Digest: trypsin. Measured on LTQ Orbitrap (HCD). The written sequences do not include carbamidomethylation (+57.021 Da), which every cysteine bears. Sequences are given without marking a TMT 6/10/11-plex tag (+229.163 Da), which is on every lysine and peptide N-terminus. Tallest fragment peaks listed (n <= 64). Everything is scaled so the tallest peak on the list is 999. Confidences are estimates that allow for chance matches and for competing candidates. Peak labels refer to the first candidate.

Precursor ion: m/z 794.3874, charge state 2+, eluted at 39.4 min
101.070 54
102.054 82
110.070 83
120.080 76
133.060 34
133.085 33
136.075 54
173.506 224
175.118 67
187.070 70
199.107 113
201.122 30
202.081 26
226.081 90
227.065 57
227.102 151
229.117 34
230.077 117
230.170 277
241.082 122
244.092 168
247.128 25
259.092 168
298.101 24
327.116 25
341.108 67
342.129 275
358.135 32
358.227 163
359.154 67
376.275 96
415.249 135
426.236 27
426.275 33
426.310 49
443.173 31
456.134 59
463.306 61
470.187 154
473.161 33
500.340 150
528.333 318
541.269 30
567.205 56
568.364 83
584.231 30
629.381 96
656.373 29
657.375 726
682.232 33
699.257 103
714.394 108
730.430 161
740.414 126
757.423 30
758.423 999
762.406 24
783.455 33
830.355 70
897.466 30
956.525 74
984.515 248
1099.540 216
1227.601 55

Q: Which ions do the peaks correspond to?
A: 247.128 y2; 830.355 y7; 358.227 b1; 415.249 b2; 528.333 b3; 657.375 b4; 758.423 b5; 984.515 b7; 1099.540 b8; 1227.601 b9; 229.117 y2-H2O; 740.414 b5-H2O; 500.340 a3; 629.381 a4; 730.430 a5; 956.525 a7; 199.107 internal TP; 202.081 internal ND-CO; 227.102 internal PE; 230.077 internal ND; 244.092 internal DQ; 342.129 internal PED; 358.135 internal DQN; 443.173 internal TPED; 470.187 internal PEDQ; 473.161 internal DQND; 584.231 internal PEDQN; 699.257 internal PEDQND; 101.070 Imm-Q; 102.054 Imm-E; 230.170 cleaved tag

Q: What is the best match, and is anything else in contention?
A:
1) QGIETPEDQNDL 99%

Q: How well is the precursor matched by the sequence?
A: Calculated m/z 794.3886 implies an error of -1.5 ppm.

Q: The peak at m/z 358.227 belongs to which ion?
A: The m/z 358.227 peak is b1, meaning the first residue (Q), charge 1+.

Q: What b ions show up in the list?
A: b1, b2, b3, b4, b5, b7, b8 and b9.